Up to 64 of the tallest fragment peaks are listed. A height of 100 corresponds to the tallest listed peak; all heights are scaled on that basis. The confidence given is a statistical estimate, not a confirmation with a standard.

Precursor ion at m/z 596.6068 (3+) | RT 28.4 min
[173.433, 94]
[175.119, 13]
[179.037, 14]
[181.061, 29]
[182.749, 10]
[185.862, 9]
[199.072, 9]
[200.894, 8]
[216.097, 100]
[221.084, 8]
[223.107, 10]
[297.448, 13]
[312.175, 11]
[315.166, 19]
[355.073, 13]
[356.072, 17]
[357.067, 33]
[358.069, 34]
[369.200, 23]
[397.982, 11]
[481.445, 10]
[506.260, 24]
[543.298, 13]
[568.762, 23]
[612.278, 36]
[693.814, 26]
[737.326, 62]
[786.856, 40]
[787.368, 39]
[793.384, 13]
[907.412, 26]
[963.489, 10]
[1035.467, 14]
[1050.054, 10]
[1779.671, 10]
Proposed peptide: SQVSYSTQDNTAHGHR
Match confidence: secure, 99%
Not ruled out: none
PTMs: none
Elemental formula: C72H110N26O28
Calculated monoisotopic mass: 1786.7983 Da
Precursor error: +0.2 ppm
Cleavages seen: 11 of 15
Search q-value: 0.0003
Protein's organism: Mus musculus
Labelled peaks: b2 at 216.097; y13++ at 737.326; y14++ at 786.856; y11++ at 612.278; y12++ at 693.814; y8 at 907.412; y4 at 506.260; y3 at 369.200; y10++ at 568.762; b3 at 315.166; y9 at 1035.467; y1 at 175.119; y2 at 312.175; b2-NH3 at 199.072

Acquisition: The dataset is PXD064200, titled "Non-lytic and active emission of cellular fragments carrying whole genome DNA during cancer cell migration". Biological source: Mus musculus. Digestion: trypsin. Mass spectrometer: Orbitrap Fusion.